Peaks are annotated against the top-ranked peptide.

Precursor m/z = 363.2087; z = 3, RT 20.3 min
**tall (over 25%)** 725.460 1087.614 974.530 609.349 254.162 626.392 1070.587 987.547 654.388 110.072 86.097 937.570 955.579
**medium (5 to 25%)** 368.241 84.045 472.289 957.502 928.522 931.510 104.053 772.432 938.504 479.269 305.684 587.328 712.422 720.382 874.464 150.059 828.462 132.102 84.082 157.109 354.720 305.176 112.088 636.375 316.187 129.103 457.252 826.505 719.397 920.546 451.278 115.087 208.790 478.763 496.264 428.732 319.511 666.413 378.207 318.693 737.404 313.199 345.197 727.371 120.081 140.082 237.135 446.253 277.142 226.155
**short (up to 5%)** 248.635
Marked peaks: 84.045 Q-NH3 immonium | 86.097 L/I immonium | 110.072 H immonium | 112.088 R-NH3 immonium | 132.102 y1 | 237.135 b2-NH3 | 254.162 b2 | 305.176 y5²⁺ | 316.187 y3 | 378.207 b6-NH3²⁺ | 451.278 a4 | 457.252 y8-H2O²⁺ | 472.289 y4 | 478.763 b8²⁺ | 479.269 b4 | 609.349 y5 | 719.397 y6-H2O | 720.382 y6-NH3 | 737.404 y6 | 772.432 b6 | 931.510 y8 | 938.504 b8-H2O | 1087.614 precursor
Call: RPPQHRPSL, 99%
Modifications: none; Chemical formula: C47H78N18O12; Mass error: -0.4 ppm; Intensity explained: 40%; Bond coverage: 7 of 8; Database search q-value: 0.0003; Protein's organism: Homo sapiens; Observed mass: 1086.604 Da; Stretches of unproven order: P7-S8

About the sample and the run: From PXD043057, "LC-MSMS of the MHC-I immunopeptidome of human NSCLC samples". Sample from Homo sapiens. Sample details: material: lung tumor tissue; clinical group: non-small cell lung carcinoma; extract: MHC class I immunoprecipitation (W6/32), eluted peptides. Sample preparation did not include digestion with a protease. MS instrument: orbitrap.